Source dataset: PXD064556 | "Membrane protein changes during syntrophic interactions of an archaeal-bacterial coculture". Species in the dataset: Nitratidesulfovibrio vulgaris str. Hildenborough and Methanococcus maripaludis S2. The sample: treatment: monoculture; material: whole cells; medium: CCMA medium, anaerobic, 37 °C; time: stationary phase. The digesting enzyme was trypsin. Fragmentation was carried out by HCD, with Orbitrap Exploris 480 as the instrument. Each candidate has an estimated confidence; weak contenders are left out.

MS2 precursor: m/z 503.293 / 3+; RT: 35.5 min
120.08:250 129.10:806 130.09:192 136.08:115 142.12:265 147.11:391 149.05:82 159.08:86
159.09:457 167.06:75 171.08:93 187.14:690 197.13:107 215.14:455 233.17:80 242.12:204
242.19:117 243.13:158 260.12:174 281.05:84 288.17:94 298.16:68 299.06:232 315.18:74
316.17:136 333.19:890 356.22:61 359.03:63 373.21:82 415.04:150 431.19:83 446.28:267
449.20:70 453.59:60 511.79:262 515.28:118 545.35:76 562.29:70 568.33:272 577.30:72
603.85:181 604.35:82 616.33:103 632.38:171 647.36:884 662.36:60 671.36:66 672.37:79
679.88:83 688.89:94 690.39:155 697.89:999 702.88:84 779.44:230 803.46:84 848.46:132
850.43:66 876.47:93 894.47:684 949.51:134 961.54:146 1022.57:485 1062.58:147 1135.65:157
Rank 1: ITSALKDFSVIWK
Probability: 0.99
Modified residues: none | Molecular formula: C72H114N16O19 | Monoisotopic mass: 1506.8446 Da | Cleavages seen: 12 of 12 | Protein match: Conserved hypothetical archaeal protein (MMP1568, Q6LWY6) | Protein's organism: Methanococcus maripaludis | Observed mass: 1506.857 Da | Residues whose order the peaks leave open: none
What each peak is:
120.08: imm(F)
129.10: y1-H2O
130.09: y1-NH3
147.11: y1
159.08: internal-SA
159.09: imm(W)
187.14: a2
197.13: b2-H2O
215.14: b2
242.12: internal-TSA-H2O
242.19: internal-LK
260.12: internal-TSA
315.18: y2-H2O
316.17: y2-NH3
333.19: y2
373.21: b4
446.28: y3
449.20: internal-DFSV
511.79: y8²⁺
545.35: y4
568.33: y9²⁺
603.85: y10²⁺
632.38: y5
647.36: y11²⁺
672.37: b12-H2O²⁺
688.89: y12-H2O²⁺
697.89: y12²⁺
779.44: y6
894.47: y7
1022.57: y8
1062.58: b10
1135.65: y9